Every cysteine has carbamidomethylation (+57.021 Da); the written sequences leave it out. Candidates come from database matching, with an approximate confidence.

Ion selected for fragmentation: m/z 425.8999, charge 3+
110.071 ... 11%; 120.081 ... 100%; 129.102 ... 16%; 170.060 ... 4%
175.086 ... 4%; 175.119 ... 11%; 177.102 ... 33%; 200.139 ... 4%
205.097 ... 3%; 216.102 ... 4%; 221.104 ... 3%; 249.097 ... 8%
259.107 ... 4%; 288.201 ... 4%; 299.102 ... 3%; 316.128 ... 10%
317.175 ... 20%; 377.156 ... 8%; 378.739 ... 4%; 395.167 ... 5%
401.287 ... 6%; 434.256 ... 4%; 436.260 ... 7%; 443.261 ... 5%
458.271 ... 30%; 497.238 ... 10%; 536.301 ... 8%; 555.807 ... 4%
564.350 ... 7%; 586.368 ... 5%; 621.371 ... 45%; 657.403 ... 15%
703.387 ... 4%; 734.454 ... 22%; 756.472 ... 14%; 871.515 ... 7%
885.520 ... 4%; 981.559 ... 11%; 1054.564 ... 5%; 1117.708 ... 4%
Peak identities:
175.119	y1 +R
458.271	y4 +PSV
586.368	y5 +K
657.403	y6 +A
756.472	y7 +V
378.739	y7^2
885.520	y8 +E
443.261	y8^2
536.301	y9^2 +W
205.097	b2 +GF
434.256	y8-H2O^2
1054.564	y9-NH3
177.102	a2
200.139	internal-AK
316.128	internal-WE
120.081	imm(F)
Sequence: GFWEVAKPSVR, probability 0.99
Mods: none
Elemental formula: C60H90N16O15
Monoisotopic mass: 1274.6772 Da
Mass error: +0.6 ppm
Matched intensity: 54%
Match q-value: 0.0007
Protein match: Peptide transporter PTR2 (SMACR_07567, A0A8S8ZVS7)
Location: 329-339

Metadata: The sample was sourced from Sordaria macrospora. The sample: strain: R19027 (wild type); genotype: wild type; genome: PRJNA391581; material: mycelium; time: 7 days; medium: BMM liquid medium; method: trypsin digestion, pH 8. Digestion enzyme: trypsin.